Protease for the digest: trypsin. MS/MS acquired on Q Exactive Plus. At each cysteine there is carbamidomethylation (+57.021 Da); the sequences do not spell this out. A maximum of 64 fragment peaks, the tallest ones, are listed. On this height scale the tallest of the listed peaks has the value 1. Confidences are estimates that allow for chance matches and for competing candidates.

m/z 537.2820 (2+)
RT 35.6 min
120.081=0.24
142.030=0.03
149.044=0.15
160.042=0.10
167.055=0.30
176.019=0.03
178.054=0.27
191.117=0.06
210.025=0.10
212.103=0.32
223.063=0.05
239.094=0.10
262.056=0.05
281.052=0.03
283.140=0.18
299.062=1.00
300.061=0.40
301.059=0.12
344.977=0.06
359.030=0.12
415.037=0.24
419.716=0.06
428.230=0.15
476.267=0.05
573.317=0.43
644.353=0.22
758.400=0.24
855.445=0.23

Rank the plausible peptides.
FAPNAPVMAR
ID confidence: 99%

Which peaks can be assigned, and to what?
476.27,y4
573.32,y5
644.35,y6
758.40,y7
855.45,y8
428.23,y8++
419.72,y8-NH3++
191.12,a2
283.14,APN internal
120.08,F immonium

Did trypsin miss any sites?
No missed cleavages.